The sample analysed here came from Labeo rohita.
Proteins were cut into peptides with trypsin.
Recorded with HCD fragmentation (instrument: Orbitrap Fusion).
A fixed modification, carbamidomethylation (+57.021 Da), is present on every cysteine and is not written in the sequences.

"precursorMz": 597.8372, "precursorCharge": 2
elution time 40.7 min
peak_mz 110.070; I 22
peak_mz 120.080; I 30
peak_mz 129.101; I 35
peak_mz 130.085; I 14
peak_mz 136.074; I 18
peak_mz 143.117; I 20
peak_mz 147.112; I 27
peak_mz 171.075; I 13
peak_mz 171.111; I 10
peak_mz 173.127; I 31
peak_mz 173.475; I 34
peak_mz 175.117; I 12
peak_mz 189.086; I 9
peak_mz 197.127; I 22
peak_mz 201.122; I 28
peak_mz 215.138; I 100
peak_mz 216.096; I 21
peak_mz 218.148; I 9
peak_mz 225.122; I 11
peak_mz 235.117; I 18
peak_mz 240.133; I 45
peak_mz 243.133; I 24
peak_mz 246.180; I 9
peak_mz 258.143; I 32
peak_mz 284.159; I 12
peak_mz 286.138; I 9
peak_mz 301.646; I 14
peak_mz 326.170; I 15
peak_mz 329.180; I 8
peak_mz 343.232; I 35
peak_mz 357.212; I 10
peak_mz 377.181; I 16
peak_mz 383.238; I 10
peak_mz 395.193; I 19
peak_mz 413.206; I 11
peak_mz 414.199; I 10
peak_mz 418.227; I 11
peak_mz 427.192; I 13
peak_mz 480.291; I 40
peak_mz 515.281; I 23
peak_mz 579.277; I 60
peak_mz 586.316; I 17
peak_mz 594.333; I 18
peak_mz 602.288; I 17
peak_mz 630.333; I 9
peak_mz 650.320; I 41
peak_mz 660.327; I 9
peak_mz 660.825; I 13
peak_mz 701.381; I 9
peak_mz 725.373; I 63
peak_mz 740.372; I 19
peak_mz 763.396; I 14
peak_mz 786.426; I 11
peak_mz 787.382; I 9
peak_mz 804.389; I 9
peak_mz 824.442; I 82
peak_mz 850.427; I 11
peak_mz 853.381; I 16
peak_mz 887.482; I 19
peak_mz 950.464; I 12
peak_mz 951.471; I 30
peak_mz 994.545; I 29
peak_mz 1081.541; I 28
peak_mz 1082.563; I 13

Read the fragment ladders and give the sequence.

The precursor, m/z 597.8372 with charge state 2+, has neutral mass 1193.660 Da.

The y ladder begins at 19.018 (water plus a proton) and is read from the C-terminus:
y1 147.112: +128.094 = K
y2 246.180: +99.068 = V
y3 383.238: +137.058 = H
y4 480.291: +97.053 = P
y5 594.333: +114.042 = N
y6 725.373: +131.040 = M
y7 824.442: +99.069 = V
y9 994.545: +170.103 = a gap, perhaps A + V, or G + L/I
Intact peptide (MH+) less the final y ion: 200.12 = a gap, perhaps L/I + S, or T + V

b series from the N-terminal end, starting value H+ (1.007):
b2 201.122: +200.115 = a gap, perhaps L/I + S, or T + V
b3 258.143: +57.021 = G

Between the cleavages of b 258.143 and y 824.442, by the precursor mass: 113.09 = L/I

So far the sequence reads [200.115 Da]GLVMNPHVK, with masses in place of the unread parts. L is written for L/I.

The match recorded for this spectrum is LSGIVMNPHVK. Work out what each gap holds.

200.115 = LS (calculated 200.116)
Calculated mass 1193.659 Da; observed 1193.660 Da.

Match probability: 0.99
Peak annotations: 110.070 Imm-H, 129.101 y1-H2O+, 130.085 y1-NH3+, 147.112 y1+, 173.127 a2+, 201.122 b2+, 240.133 b3-H2O+, 246.180 y2+, 258.143 b3+, 357.212 int SGIV, 383.238 y3+, 480.291 y4+, 594.333 y5+, 725.373 y6+, 824.442 y7+, 994.545 y9+
Probable second peptide in the scan: EITSLAPSTM(ox)K [z=2] - 243.133 b2+, 395.193 y3+, 579.277 y5+, 763.396 y7+, 850.427 y8+, 951.471 y9+